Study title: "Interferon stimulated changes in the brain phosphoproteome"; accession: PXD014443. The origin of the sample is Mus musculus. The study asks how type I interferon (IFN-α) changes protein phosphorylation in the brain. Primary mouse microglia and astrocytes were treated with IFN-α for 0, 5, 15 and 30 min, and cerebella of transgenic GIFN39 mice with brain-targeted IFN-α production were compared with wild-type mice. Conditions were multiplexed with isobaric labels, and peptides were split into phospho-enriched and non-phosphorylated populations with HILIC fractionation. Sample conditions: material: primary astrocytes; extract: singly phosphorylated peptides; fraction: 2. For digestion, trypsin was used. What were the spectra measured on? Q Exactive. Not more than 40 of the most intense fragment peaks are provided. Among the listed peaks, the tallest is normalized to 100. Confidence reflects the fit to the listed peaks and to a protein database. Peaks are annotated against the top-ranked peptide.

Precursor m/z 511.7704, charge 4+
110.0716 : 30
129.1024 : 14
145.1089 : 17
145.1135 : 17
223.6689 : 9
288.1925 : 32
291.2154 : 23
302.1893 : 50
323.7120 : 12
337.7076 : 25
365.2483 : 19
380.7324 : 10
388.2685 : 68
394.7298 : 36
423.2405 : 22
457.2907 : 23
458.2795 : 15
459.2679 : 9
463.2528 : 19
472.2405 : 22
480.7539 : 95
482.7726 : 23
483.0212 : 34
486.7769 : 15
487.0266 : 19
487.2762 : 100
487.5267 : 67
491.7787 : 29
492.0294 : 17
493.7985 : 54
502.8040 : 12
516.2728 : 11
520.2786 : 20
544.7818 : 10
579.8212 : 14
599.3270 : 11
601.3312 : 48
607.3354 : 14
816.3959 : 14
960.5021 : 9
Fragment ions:
ion	m/z
cleaved tag	145.1089
y1	291.2154
b3(2+)	302.1893
b4(2+)	337.7076
y4-98(2+)	365.2483
y2	388.2685
b5(2+)	394.7298
b6(2+)	423.2405
y3-98	457.2907
y6-98(2+)	458.2795
int. GEK[+144.1021]	459.2679
b7-17(2+)	472.2405
b7(2+)	480.7539
precursor-98(4+)	487.2762
precursor-98(4+) iso1	487.5267
y7-98(2+)	493.7985
b8(2+)	516.2728
b9(2+)	544.7818
y9-98(2+)	579.8212
b7	960.5021
Candidate: [+144.1021]-GK[+144.1021]EANGDAGEK[+144.1021]S[+79.9663]PK[+144.1021]
Confidence in the match: near certain, 99%
Close rivals: -
Elemental formula: C72[13C]12H143N22[15N]4O30P
Share of listed intensity explained: 63%
Bonds covered: 9 of 13
From protein: Nucleolar RNA helicase 2 (Ddx21, Q9JIK5)
Protein's organism: Mus musculus
Measured neutral mass: 2043.052 Da
Order not fixed by the main ion series: G1-E3, E10-S12